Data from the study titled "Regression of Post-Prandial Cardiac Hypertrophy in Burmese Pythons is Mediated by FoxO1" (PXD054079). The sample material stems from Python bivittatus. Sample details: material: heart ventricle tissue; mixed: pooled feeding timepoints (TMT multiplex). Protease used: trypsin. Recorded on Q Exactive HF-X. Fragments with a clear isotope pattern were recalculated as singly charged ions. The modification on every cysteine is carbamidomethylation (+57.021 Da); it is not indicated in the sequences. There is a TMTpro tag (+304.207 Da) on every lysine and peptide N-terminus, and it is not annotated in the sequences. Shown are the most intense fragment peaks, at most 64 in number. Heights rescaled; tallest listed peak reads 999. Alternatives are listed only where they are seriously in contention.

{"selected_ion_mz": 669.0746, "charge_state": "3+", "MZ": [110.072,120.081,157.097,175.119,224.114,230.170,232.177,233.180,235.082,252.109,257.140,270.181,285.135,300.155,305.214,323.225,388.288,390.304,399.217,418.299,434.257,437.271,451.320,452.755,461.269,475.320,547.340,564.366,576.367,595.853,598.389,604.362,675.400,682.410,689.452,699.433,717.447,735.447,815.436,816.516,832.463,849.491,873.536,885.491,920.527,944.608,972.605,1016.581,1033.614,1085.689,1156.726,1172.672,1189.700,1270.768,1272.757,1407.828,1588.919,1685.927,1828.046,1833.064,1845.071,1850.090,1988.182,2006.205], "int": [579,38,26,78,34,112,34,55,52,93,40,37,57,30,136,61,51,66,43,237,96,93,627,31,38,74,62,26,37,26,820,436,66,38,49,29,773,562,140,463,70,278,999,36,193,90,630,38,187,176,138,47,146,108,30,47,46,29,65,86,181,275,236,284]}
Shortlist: {"IGELVGVLANHFK": "very high, 99%"}
PTMs: only the fixed ones
Elemental formula: C81[13C]14H155N19[15N]4O23
Calculated monoisotopic mass: 2004.2017 Da
Precursor mass error: +0.1 ppm
Matched intensity: 78%
Species: Python bivittatus
Order not fixed by the main ion series: none
Annotated peaks: 873.54 = b6+; 598.39 = y2+; 717.45 = b4+; 972.61 = b7+; 451.32 = y1+; 110.07 = Imm-H; 735.45 = y3+; 816.52 = b5+; 604.36 = b3+; 849.49 = y4+; 418.30 = b1+; 920.53 = y5+; 1033.61 = y6+; 1085.69 = b8+; 1189.70 = y8+; 1156.73 = b9+; 305.21 = cleaved tag; 1270.77 = b10+; 252.11 = int(NH); 944.61 = a7+; 475.32 = b2+; 832.46 = y4-NH3+; 390.30 = a1+; 285.14 = int(HF); 689.45 = a4+; 1407.83 = b11+; 1172.67 = y8-NH3+; 257.14 = int(HF-CO); 1016.58 = y6-NH3+; 120.08 = Imm-F; 270.18 = int(LVG); 576.37 = a3+; 224.11 = int(NH-CO); 300.16 = int(GEL); 699.43 = b4-H2O+; 157.10 = int(VG)